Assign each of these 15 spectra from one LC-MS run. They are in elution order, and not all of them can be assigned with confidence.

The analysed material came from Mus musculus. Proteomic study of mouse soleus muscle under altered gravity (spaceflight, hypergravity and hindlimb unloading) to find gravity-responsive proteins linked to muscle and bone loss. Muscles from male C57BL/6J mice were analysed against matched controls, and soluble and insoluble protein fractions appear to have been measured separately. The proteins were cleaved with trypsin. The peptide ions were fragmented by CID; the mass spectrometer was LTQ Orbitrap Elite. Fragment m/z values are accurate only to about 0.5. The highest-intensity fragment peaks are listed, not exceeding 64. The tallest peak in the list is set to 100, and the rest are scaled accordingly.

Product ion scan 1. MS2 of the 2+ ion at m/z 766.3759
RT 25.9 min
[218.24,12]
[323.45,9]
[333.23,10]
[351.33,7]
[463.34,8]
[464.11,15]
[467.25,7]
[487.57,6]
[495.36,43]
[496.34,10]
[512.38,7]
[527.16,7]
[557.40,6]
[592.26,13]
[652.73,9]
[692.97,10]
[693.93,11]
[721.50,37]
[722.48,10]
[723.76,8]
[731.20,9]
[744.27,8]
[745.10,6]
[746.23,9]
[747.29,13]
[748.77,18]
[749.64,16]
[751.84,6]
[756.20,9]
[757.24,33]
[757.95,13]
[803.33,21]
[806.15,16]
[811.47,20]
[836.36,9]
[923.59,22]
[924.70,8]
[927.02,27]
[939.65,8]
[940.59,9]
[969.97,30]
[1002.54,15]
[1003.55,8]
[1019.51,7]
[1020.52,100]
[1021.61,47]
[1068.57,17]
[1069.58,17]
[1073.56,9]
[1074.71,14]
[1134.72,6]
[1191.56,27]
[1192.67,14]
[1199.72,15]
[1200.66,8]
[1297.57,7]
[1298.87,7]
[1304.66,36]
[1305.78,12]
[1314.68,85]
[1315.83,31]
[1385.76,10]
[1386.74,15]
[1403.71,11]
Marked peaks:
218.24: y2+
463.34: y4+
592.26: y5+
721.50: y6+
836.36: y7+
1020.52: y9+
1134.72: y10+
1191.56: y11+
1304.66: y12+
1403.71: y13+
512.38: b5+
811.47: b8+
940.59: b9+
1069.58: b10+
1200.66: b11+
1314.68: b12+
1385.76: b13+
1002.54: y9-H2O+
1386.74: y13-NH3+
323.45: b3-H2O+
495.36: b5-NH3+
1297.57: b12-NH3+
923.59: y8+ or b9-NH3+
757.24: precursor-H2O++
496.34: b5-NH3+ isotope
722.48: y6+ isotope
1003.55: y9-H2O+ isotope
1021.61: y9+ isotope
1192.67: y11+ isotope
1305.78: y12+ isotope
1315.83: b12+ isotope
Proposed peptide: KVLGNPSN[+0.9840]EEMNAK (prob. 85%) or KVLGNPSNEEMN[+0.9840]AK (prob. 15%)

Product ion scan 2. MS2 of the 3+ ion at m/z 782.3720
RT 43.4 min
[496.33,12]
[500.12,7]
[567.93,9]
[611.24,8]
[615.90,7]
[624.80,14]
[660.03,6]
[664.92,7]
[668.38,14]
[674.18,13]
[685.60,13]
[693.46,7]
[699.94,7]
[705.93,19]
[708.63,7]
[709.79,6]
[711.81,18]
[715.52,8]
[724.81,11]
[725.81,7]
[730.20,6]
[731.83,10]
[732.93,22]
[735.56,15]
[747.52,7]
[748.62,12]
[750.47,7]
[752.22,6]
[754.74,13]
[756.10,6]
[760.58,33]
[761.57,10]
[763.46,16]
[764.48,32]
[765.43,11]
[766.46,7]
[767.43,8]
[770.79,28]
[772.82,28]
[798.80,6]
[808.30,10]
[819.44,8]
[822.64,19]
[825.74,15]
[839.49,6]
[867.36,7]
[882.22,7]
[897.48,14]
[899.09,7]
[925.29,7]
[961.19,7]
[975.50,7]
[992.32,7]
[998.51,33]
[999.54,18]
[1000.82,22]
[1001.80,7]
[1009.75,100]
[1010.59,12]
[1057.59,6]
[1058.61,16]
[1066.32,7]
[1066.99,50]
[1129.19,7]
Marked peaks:
496.33: y4+
611.24: y5+
668.38: y6+
897.48: y8+
998.51: y9+
961.19: y18++
1009.75: y19++
1066.99: y20++
624.80: b12++
724.81: b14++
839.49: b16++
764.48: y7-H2O+
750.47: b8-H2O+
765.43: y7-H2O+ isotope
999.54: y9+ isotope
Proposed peptide: VLN[+0.9840]PSGAKTDTYVTDNGDGTYR (prob. 40%) or VLNPSGAKTDTYVTDN[+0.9840]GDGTYR (prob. 15%) or VLNPSGAKTDTYVTDNGDGTYR selected as M+1 (prob. 5%)

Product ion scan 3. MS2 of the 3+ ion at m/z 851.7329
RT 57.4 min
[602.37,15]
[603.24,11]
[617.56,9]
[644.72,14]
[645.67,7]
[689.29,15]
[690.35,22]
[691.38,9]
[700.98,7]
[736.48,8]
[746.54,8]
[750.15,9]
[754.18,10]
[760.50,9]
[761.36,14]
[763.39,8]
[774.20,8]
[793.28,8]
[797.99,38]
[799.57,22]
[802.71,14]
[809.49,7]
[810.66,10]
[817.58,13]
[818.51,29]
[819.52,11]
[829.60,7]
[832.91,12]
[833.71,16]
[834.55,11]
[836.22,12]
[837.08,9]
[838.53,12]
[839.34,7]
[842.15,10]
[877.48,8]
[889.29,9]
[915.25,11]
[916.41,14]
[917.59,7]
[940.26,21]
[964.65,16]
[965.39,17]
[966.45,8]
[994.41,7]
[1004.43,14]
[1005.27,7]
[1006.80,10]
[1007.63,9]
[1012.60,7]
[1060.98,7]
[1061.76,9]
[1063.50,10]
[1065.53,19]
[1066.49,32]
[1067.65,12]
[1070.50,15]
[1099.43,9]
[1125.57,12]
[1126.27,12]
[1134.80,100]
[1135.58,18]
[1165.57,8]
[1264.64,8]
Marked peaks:
746.54: y7+
877.48: y8+
1264.64: y11+
690.35: y12++
1004.43: y17++
1134.80: y19++
1060.98: y18-H2O++
700.98: b11-H2O++
Proposed peptide: VK[+58.0055]EMTERLEDEEEMNAELTAK (prob. 40%)

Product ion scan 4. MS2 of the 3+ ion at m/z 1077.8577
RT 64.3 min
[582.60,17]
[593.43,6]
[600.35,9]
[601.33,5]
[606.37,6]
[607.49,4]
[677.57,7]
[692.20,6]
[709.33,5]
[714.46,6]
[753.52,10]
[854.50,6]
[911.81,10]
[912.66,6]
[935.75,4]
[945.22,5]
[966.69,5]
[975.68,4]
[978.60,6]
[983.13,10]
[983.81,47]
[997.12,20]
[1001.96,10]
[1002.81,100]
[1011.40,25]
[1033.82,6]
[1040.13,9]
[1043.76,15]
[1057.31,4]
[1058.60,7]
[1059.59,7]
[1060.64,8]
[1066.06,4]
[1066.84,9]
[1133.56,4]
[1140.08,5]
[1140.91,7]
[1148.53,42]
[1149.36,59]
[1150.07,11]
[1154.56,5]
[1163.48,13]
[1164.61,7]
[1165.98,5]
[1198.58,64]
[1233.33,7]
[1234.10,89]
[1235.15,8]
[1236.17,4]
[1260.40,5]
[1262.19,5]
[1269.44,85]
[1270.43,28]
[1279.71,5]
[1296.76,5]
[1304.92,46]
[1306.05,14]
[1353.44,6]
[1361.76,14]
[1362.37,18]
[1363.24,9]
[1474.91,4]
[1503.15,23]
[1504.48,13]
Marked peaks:
600.35: y5+
714.46: y6+
1163.48: y10+
582.60: y10++
753.52: y13++
854.50: y15++
911.81: y16++
1011.40: y18++
1149.36: y20++
1198.58: y21++
1234.10: y22++
1269.44: y23++
1304.92: y24++
1362.37: y25++
1474.91: y27++
983.81: y27+++
1503.15: y28++
1002.81: y28+++
1058.60: y9-H2O+
1059.59: y9-NH3+
606.37: b6-NH3+
1164.61: y10+ isotope
Proposed peptide: LLGPQNAAAVFQAQN[+0.9840]SDVQDSPQHNPEQAR (prob. 50%) or LLGPQNAAAVFQAQ[+0.9840]NSDVQDSPQHNPEQAR (prob. 10%) or LLGPQNAAAVFQAQNSDVQ[+0.9840]DSPQHNPEQAR (prob. 10%) or LLGPQNAAAVFQAQNSDVQDSPQ[+0.9840]HNPEQAR (prob. 10%)

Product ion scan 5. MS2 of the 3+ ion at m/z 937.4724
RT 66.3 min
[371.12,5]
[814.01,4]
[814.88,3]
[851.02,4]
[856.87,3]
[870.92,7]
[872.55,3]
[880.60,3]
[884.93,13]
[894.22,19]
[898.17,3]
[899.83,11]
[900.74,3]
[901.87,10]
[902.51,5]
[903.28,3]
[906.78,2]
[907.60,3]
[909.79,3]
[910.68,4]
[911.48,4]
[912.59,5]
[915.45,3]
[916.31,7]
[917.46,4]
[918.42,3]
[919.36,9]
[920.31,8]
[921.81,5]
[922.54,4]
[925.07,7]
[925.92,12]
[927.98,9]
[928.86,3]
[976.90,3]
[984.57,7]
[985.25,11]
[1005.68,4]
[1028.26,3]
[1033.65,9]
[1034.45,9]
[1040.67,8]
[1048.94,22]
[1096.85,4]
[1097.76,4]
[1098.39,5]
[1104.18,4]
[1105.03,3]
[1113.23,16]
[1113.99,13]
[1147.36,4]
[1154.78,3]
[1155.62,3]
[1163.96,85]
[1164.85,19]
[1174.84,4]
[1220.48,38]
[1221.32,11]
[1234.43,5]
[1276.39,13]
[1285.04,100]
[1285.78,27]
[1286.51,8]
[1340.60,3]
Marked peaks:
927.98: y15++
984.57: y16++
1048.94: y17++
1163.96: y19++
1220.48: y20++
1285.04: y21++
899.83: y22+++
371.12: b3+
1276.39: y21-H2O++
919.36: y15-H2O++ or y15-NH3++
Proposed peptide: IQEITEQ[+0.9840]LDITTSEYEKEKLNER (prob. 90%)

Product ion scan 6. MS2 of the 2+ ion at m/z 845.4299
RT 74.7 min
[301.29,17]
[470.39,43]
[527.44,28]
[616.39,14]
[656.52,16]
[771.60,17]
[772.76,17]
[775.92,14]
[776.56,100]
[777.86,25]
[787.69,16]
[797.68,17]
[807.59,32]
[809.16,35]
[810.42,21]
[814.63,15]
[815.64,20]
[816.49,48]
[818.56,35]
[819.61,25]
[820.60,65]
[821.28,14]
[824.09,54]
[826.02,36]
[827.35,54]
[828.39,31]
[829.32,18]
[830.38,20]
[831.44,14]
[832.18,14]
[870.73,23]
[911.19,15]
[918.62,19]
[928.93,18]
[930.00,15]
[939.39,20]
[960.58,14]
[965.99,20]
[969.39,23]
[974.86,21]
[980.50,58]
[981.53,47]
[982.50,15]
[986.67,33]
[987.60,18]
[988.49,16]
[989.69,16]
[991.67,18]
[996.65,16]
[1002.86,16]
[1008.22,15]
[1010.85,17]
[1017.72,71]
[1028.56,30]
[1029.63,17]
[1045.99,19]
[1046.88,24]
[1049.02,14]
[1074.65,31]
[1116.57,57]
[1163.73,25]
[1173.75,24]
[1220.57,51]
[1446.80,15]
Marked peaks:
470.39: y4+
797.68: y7+
960.58: y8+
1017.72: y9+
1116.57: y10+
1220.57: b11+
1446.80: b13+
656.52: b6-NH3+
Proposed peptide: [+57.0215]-GMNTLVGYDLVPEPK (prob. 50%) or GM[+57.0215]NTLVGYDLVPEPK (prob. 20%)

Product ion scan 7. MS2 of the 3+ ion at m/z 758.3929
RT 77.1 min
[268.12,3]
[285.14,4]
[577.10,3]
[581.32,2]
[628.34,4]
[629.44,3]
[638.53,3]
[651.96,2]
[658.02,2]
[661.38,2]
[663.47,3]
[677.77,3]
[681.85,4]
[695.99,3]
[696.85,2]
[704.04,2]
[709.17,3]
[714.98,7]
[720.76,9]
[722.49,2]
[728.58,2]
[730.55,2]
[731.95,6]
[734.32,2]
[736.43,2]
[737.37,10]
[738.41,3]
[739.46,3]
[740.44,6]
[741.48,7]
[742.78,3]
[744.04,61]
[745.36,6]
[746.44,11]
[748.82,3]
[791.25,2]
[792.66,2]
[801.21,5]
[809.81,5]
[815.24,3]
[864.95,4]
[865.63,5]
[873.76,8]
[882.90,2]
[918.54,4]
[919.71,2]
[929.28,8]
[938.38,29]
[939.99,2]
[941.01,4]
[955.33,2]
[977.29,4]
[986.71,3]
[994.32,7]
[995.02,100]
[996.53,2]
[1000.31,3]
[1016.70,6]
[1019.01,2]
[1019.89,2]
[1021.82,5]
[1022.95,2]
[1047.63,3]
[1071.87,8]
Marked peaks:
661.38: y5+
918.54: y8+
1047.63: y9+
695.99: y12++
745.36: y13++
938.38: y16++
268.12: b2-H2O+
929.28: y16-H2O++ or y16-NH3++
919.71: y8+ isotope
Proposed peptide: VK[+58.0055]LEQQVDDLEGSLEQEKK (prob. 40%)

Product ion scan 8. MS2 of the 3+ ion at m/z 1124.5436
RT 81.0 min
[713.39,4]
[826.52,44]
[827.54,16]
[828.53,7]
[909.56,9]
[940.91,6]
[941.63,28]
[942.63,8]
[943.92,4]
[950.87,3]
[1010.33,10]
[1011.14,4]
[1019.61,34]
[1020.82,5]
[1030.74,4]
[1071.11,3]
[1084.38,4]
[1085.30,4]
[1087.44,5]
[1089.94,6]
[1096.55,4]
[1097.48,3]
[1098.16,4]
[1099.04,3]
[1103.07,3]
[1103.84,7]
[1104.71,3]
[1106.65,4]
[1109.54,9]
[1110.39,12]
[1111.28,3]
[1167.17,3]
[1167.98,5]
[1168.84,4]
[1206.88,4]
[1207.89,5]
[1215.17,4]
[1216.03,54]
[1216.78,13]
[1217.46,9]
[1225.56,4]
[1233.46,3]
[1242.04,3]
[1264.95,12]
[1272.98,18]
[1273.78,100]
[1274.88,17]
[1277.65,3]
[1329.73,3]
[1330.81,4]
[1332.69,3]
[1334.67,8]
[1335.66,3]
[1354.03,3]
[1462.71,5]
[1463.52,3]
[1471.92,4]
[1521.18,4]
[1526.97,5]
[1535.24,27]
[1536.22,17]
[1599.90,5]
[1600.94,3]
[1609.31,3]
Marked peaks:
713.39: y6+
826.52: y7+
941.63: y8+
1332.69: y11+
1334.67: b12+
1216.03: b21++
1272.98: b22++
1329.73: b23++
1010.33: y17-H2O++
1264.95: b22-NH3++
827.54: y7+ isotope
942.63: y8+ isotope
1335.66: b12+ isotope
Proposed peptide: IGIFSENEEVTDRAYTGREFDDLPLAEQR selected as M+1 (prob. 25%) or IGIFSEN[+0.9840]EEVTDRAYTGREFDDLPLAEQR (prob. 15%)

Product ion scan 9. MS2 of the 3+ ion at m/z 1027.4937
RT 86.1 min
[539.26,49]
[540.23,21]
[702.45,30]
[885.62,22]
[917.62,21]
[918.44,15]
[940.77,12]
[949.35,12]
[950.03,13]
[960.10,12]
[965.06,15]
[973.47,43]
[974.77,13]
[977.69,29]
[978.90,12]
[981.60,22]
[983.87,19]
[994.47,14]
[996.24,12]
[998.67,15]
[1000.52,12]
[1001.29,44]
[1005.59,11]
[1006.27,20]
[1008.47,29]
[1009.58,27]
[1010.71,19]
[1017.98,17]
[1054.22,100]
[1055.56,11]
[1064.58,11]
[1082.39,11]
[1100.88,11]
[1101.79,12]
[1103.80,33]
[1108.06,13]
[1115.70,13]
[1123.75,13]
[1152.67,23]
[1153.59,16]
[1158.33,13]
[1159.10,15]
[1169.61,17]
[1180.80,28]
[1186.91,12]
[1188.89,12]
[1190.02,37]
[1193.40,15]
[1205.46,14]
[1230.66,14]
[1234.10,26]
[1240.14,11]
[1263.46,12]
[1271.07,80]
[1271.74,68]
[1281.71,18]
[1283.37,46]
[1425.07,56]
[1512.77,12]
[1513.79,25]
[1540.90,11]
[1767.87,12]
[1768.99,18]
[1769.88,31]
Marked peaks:
539.26: y5+
702.45: y6+
1064.58: y9+
1767.87: y15+
977.69: y16++
1006.27: y17++
1054.22: y18++
1103.80: y19++
1169.61: y20++
1234.10: y21++
1283.37: y22++
998.67: y27+++
973.47: b10+
1082.39: b20++
1190.02: b22++
1271.74: b23++
1425.07: b26++
917.62: y8+ or y24+++
540.23: y5+ isotope
Proposed peptide: SGDAAIVEMVPGK[+58.0055]PMC[+57.0215]VESFSQYPPLGR (prob. 70%)

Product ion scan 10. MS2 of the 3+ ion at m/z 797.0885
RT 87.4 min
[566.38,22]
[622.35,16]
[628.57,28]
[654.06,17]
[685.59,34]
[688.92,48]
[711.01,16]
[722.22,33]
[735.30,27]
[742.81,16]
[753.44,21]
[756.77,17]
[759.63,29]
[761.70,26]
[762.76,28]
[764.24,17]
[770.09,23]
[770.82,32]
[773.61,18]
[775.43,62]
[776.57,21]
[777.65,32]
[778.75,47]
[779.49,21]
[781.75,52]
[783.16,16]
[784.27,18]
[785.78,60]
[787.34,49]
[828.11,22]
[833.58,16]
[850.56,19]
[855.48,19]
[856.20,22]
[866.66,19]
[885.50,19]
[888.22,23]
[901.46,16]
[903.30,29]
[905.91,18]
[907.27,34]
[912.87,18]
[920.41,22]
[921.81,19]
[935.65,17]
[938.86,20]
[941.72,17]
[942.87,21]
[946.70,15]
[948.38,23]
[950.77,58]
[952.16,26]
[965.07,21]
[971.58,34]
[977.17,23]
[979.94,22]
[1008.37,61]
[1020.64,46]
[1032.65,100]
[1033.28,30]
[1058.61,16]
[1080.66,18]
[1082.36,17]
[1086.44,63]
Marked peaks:
622.35: y6+
735.30: y7+
850.56: y8+
1020.64: y10+
950.77: y17++
1008.37: y18++
685.59: b12++
770.82: b14++
828.11: b15++
1086.44: y20++ or b20++
Proposed peptide: AM[+15.9949]GVDPQQK[+57.0215]VELGIDLLAYGAK (prob. 15%) or AM[+15.9949]GVDPQQKVE[+57.0215]LGIDLLAYGAK (prob. 15%)

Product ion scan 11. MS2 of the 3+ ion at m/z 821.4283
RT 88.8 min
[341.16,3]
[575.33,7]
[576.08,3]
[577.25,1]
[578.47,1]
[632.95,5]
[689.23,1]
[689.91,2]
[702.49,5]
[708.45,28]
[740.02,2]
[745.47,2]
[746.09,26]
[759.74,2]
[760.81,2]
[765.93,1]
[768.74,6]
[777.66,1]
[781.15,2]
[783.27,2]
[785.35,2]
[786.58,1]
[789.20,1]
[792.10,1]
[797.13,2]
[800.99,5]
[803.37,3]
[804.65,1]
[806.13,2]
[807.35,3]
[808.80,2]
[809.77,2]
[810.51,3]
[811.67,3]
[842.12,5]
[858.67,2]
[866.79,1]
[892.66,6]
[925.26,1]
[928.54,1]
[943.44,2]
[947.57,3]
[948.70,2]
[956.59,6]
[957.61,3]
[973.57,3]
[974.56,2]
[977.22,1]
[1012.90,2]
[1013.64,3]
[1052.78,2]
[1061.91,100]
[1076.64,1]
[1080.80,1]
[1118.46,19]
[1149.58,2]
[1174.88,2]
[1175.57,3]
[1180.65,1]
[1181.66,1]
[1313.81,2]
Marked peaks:
1149.58: y9+
575.33: y9++
632.95: y10++
768.74: y13++
842.12: y14++
892.66: y15++
956.59: y16++
1061.91: y18++
708.45: y18+++
1118.46: y19++
746.09: y19+++
341.16: b3+
947.57: y16-H2O++
Proposed peptide: INLPIQTFSALN[+0.9840]FRETSPEQR (prob. 98%)

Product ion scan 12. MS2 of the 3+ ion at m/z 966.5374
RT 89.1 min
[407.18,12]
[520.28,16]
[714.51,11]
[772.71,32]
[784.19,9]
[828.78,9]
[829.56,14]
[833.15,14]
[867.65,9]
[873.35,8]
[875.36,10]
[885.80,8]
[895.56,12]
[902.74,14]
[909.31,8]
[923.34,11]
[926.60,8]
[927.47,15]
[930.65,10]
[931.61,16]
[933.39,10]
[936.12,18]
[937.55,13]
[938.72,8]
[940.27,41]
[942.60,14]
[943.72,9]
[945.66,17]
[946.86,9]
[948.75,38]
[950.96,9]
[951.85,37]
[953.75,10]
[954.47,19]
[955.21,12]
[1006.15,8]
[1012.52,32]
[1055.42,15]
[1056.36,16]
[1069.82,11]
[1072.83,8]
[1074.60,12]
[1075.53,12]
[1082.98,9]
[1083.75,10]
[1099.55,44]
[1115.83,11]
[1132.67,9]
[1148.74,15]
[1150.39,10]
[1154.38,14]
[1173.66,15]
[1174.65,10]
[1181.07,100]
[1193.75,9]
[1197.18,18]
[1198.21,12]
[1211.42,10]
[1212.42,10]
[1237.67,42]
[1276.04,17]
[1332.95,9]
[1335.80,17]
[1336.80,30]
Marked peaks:
714.51: y6+
829.56: y7+
1075.53: y9+
772.71: y13++
885.80: y15++
1012.52: y18++
1099.55: y20++
1181.07: y21++
1237.67: y22++
1148.74: b21++
407.18: b4-NH3+
520.28: b5-NH3+
954.47: b9-NH3+ or y17-H2O++
Proposed peptide: QPVVIYSSPGVILPKQDFVDLQGQLR selected as M+1 (prob. 90%) or QPVVIYSSPGVILPKQ[+0.9840]DFVDLQGQLR (prob. 10%)

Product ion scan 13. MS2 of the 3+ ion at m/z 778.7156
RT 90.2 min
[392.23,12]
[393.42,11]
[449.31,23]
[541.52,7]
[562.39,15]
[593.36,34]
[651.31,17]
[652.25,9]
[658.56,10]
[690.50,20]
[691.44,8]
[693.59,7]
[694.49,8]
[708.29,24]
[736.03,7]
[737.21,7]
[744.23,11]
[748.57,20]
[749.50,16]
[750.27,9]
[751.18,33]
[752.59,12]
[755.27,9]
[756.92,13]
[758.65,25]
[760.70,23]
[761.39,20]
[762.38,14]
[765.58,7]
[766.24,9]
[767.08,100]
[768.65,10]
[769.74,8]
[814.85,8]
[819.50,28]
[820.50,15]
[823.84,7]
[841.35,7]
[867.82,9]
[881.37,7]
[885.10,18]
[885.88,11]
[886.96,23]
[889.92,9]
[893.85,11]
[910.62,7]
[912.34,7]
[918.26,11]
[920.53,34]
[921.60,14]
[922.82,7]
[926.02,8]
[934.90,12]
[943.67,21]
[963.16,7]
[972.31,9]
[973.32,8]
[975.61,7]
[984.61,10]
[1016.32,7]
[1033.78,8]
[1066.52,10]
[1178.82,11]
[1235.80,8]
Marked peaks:
392.23: y4+
449.31: y5+
562.39: y6+
690.50: y7+
819.50: y8+
920.53: y9+
1235.80: y12+
736.03: y20+++
593.36: b10++
651.31: b11++
758.65: b13++
886.96: b15++
943.67: b16++
972.31: b17++
963.16: b17-H2O++
691.44: y7+ isotope
820.50: y8+ isotope
921.60: y9+ isotope
Proposed peptide: EN[+0.9840]KNLQEEISDLTEQLGSTGK (prob. 45%) or ENKN[+0.9840]LQEEISDLTEQLGSTGK (prob. 45%) or ENKNLQ[+0.9840]EEISDLTEQLGSTGK (prob. 5%)

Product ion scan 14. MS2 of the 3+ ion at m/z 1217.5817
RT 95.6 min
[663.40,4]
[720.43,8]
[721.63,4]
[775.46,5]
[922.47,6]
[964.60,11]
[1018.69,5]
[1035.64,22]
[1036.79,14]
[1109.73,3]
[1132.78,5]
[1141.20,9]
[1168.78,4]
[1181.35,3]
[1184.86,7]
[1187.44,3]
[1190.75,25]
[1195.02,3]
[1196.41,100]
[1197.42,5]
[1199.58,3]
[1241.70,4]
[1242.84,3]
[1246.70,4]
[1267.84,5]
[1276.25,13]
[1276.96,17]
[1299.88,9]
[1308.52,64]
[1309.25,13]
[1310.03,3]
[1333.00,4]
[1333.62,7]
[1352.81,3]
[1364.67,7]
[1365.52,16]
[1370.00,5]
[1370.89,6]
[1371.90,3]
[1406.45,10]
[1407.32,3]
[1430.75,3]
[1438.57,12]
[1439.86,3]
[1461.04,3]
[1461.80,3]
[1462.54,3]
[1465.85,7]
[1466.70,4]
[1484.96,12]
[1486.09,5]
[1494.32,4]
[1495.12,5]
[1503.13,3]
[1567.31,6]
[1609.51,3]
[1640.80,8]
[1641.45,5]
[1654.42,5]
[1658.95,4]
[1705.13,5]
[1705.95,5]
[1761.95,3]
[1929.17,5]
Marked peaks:
720.43: y6+
964.60: y8+
1184.86: y10+
1241.70: y11+
1484.96: y13+
1929.17: y17+
1308.52: y23++
1365.52: y24++
1438.57: y25++
1567.31: y27++
1640.80: y28++
1761.95: y30++
775.46: b6+
922.47: b7+
1035.64: b8+
1132.78: b9+
1109.73: y9-H2O+
1352.81: y12-NH3+
1299.88: y23-H2O++
1018.69: b8-NH3+
1246.70: b10-NH3+
1196.41: b20-H2O++
1036.79: b8+ isotope
1242.84: y11+ isotope
1486.09: y13+ isotope
Proposed peptide: KIEFEQFLPMM[+15.9949]QAISN[+0.9840]NKDQGGYEDFVEGLR (prob. 40%) or KIEFEQFLPMM[+15.9949]QAISNN[+0.9840]KDQGGYEDFVEGLR (prob. 30%) or KIEFEQFLPMM[+15.9949]QAISNNKDQ[+0.9840]GGYEDFVEGLR (prob. 10%) or KIEFEQFLPMM[+15.9949]Q[+0.9840]AISNNKDQGGYEDFVEGLR (prob. 5%)

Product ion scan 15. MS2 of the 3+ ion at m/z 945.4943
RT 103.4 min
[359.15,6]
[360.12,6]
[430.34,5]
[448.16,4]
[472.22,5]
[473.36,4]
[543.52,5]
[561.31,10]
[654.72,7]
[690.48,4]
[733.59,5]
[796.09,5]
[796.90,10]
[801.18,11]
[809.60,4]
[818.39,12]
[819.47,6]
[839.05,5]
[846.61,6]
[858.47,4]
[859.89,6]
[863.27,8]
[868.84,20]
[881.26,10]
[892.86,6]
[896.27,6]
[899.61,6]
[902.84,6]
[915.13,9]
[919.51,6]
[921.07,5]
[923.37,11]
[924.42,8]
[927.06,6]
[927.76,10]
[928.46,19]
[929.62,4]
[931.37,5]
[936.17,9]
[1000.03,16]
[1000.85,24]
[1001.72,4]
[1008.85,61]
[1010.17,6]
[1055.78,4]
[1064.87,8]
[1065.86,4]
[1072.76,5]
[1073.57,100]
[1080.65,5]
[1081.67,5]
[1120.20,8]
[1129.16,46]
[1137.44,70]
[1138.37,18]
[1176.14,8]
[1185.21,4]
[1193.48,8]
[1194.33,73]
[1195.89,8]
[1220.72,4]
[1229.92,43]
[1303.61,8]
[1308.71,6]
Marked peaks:
1080.65: y9+
1308.71: y11+
1008.85: y18++
1073.57: y19++
1137.44: y20++
1194.33: y21++
1229.92: y22++
448.16: b5+
561.31: b6+
818.39: b8+
1000.03: y18-H2O++
359.15: b4-H2O+
928.46: b9-H2O+
819.47: b8+ isotope
929.62: b9-H2O+ isotope
Proposed peptide: ASAFALQEQPVVN[+0.9840]AVIDDATKEVVYR (prob. 35%) or ASAFALQEQ[+0.9840]PVVNAVIDDATKEVVYR (prob. 25%) or ASAFALQ[+0.9840]EQPVVNAVIDDATKEVVYR (prob. 5%)